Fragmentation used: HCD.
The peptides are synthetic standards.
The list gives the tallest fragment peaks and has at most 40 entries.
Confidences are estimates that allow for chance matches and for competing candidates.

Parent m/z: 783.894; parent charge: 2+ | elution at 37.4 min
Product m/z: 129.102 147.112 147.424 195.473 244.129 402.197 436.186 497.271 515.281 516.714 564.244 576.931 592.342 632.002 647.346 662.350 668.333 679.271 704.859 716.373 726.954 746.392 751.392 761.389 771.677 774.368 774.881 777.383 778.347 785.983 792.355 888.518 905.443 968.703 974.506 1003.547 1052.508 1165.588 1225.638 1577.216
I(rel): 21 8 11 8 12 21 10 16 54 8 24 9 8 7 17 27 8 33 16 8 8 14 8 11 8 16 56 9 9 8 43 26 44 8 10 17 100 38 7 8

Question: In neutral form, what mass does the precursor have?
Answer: The m/z less the proton mass (1.00728), all multiplied by 2, is 1565.773 Da.

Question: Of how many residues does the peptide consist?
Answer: It has 13 residues.

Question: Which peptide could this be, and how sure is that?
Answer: ASDKLFLLDQC[+57.0215]EK (very strong, 99%)

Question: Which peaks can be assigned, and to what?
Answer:
1052.51	y8
515.28	b5
905.44	y7
792.36	y6
1165.59	y9
679.27	y5
662.35	b6
888.52	b8
564.24	y4
129.10	y1-H2O
402.20	b4
1003.55	b9
647.35	y10^2
497.27	b5-H2O
704.86	y11^2
244.13	int. DK
436.19	y3
147.11	y1

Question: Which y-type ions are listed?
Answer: y1, y3, y4, y5, y6, y7, y8, y9, y10 and y11.

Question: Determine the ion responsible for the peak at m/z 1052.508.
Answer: The m/z 1052.508 peak is y8, meaning the last 8 residues (FLLDQCEK), charge 1+.

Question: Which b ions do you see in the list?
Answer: b4, b5, b6, b8 and b9.